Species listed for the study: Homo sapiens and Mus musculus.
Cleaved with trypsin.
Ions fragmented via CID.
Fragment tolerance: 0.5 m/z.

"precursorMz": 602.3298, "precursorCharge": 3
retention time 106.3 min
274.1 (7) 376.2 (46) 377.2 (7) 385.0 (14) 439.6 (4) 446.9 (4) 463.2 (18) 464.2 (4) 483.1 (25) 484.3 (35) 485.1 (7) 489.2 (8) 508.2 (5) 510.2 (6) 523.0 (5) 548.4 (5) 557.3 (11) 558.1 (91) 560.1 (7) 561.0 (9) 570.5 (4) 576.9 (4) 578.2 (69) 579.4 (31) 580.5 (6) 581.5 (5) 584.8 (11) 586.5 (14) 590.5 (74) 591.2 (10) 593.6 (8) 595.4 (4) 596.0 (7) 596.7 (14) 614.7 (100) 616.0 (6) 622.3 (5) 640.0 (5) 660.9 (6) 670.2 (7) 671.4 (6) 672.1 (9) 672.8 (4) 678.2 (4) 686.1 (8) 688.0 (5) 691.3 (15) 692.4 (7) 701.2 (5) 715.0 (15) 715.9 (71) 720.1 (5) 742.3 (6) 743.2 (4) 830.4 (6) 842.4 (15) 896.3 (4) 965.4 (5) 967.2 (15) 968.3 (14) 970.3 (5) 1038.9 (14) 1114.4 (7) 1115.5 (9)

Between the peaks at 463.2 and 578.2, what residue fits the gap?
The spacing of 115.0 matches aspartate (D), whose residue mass is 115.0.

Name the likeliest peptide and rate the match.
#1 (+229.16)-TYATTEAFIDSK(+229.16) 0.99

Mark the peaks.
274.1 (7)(unknown) 376.2 (46)(y1+) 377.2 (7)(y1+ isotope) 385.0 (14)(unknown) 439.6 (4)(unknown) 446.9 (4)(unknown) 463.2 (18)(y2+) 464.2 (4)(y2+ isotope) 483.1 (25)(unknown) 484.3 (35)(b7++) 485.1 (7)(unknown) 489.2 (8)(unknown) 508.2 (5)(unknown) 510.2 (6)(unknown) 523.0 (5)(unknown) 548.4 (5)(unknown) 557.3 (11)(unknown) 558.1 (91)(b8++) 560.1 (7)(unknown) 561.0 (9)(unknown) 570.5 (4)(y8++) 576.9 (4)(unknown) 578.2 (69)(y3+) 579.4 (31)(unknown) 580.5 (6)(unknown) 581.5 (5)(unknown) 584.8 (11)(unknown) 586.5 (14)(unknown) 590.5 (74)(unknown) 591.2 (10)(unknown) 593.6 (8)(unknown) 595.4 (4)(unknown) 596.0 (7)(unknown) 596.7 (14)(unknown) 614.7 (100)(b9++) 616.0 (6)(unknown) 622.3 (5)(unknown) 640.0 (5)(unknown) 660.9 (6)(unknown) 670.2 (7)(unknown) 671.4 (6)(unknown) 672.1 (9)(b10++) 672.8 (4)(unknown) 678.2 (4)(unknown) 686.1 (8)(unknown) 688.0 (5)(unknown) 691.3 (15)(y4+) 692.4 (7)(y4+ isotope) 701.2 (5)(unknown) 715.0 (15)(unknown) 715.9 (71)(b11++) 720.1 (5)(unknown) 742.3 (6)(unknown) 743.2 (4)(unknown) 830.4 (6)(unknown) 842.4 (15)(unknown) 896.3 (4)(b6+) 965.4 (5)(unknown) 967.2 (15)(b7+) 968.3 (14)(unknown) 970.3 (5)(unknown) 1038.9 (14)(unknown) 1114.4 (7)(b8+) 1115.5 (9)(unknown)

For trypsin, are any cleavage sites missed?
No.

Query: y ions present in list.
y1, y2, y3, y4 and y8.